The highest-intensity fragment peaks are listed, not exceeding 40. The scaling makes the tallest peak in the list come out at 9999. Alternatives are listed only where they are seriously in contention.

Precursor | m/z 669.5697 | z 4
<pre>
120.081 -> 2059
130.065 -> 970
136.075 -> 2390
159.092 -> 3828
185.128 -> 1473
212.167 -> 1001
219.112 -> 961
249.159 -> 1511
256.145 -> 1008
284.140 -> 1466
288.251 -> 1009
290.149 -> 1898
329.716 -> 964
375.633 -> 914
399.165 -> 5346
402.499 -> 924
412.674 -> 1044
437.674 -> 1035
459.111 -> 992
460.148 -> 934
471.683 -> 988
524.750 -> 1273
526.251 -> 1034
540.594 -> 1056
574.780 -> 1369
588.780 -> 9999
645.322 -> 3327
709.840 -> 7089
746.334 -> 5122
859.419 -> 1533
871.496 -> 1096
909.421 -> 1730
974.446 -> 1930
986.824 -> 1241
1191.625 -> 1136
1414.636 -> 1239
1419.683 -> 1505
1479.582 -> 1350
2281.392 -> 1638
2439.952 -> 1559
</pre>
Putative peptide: AFALEHHGQGQLEPWDLGYYSEK, high, 90%
Modifications: none | Chemical formula: C123H171N31O37 | Monoisotopic mass: 2674.2452 Da | Error: +1.7 ppm | Intensity explained: 66% | Backbone bonds with an ion: 10 of 22 | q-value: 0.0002 | Protein's organism: Candidatus Thiodictyon | Residues the ladder does not order: A1-F2, L4-G10, P14-W15, G18-Y19, Y20-K23
Peak identities:
120.081 immonium F
136.075 immonium Y
159.092 immonium W
185.128 int(AL)
219.112 b2+
256.145 int(PW-CO)
284.140 int(PW)
290.149 b3+
399.165 int(PWD)
524.750 b10++
526.251 y4+
588.780 b11++
645.322 b12++
709.840 b13++
746.334 y6+
859.419 y7+
974.446 y8+

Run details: Species: Candidatus Thiodictyon syntrophicum str. Cad16. Conditions of this sample: strain: Cad16T; genome: GCA_002813775.1; material: cells from in situ dialysis bag culture; medium: autotrophic Pfennig's medium II; setting: Lake Cadagno chemocline, in situ. The protein sample was treated with trypsin for digestion. Mass spectrometer Q Exactive, fragmentation HCD.